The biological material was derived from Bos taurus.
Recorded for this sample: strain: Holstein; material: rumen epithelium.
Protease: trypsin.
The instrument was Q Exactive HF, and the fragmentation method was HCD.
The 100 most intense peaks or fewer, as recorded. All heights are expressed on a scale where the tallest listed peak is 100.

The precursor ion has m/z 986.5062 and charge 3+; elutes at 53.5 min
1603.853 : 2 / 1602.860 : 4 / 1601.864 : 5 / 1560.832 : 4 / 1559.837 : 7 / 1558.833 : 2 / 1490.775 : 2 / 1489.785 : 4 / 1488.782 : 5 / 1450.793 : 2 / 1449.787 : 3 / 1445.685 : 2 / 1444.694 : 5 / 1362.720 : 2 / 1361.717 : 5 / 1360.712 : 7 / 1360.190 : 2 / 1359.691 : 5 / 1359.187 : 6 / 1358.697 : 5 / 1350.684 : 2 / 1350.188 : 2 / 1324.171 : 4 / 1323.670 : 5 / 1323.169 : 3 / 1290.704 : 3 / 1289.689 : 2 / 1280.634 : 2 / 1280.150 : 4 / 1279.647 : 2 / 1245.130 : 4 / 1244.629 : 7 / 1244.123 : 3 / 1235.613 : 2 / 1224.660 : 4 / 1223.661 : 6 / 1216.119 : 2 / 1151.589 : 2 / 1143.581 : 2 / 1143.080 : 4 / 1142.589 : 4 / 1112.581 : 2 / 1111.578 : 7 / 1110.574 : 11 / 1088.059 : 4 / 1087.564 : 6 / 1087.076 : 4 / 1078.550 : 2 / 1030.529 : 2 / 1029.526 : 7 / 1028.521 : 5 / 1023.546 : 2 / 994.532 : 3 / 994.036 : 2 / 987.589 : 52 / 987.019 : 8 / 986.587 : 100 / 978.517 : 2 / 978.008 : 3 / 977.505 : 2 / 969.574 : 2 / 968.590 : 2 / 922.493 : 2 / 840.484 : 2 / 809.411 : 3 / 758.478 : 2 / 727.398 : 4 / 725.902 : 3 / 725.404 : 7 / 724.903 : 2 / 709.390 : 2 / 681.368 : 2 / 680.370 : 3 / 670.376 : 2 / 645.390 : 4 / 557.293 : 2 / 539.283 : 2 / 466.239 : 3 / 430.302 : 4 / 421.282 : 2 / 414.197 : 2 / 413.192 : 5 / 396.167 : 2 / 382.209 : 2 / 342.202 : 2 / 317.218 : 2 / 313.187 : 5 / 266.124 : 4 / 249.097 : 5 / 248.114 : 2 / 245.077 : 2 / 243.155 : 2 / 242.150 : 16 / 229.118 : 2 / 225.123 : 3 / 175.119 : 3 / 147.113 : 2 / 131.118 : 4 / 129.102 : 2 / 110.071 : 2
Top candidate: LQASAGEQGEGNTILQHISTLETIYQR 99%
Modifications: none
Calculated monoisotopic mass: 2956.4890 Da
Share of listed intensity explained: 37%
Peak identities:
immonium H	110.071
y1+	175.119
b2-NH3+	225.123
b2+	242.150
b2+ 13C	243.155
internal QH	266.124
b3+	313.187
b4-H2O+	382.209
y3+	466.239
y5+	680.370
y6+	809.411
y7+	922.493
y17++	994.036
y17++ 13C	994.532
y8+	1023.546
y19-NH3++	1078.550
y19++	1087.076
y9+	1110.574
y9+ 13C	1111.578
y9+ 13C2	1112.581
y20-NH3++	1142.589
y10+	1223.661
y10+ 13C	1224.660
y22-NH3++	1235.613
y22++	1244.123
y22++ 13C	1244.629
y22++ 13C2	1245.130
y23++	1279.647
y23++ 13C	1280.150
y24++	1323.169
y24++ 13C	1323.670
y24++ 13C2	1324.171
y25-NH3++	1350.188
y25-NH3++ 13C	1350.684
y25++	1358.697
y25++ 13C	1359.187
y25++ 13C2	1359.691
y25++ 13C3	1360.190
y11+	1360.712
y11+ 13C	1361.717
y11+ 13C2	1362.720
y12+	1488.782
y12+ 13C	1489.785
y12+ 13C2	1490.775
y13+	1601.864
y13+ 13C	1602.860
y13+ 13C2	1603.853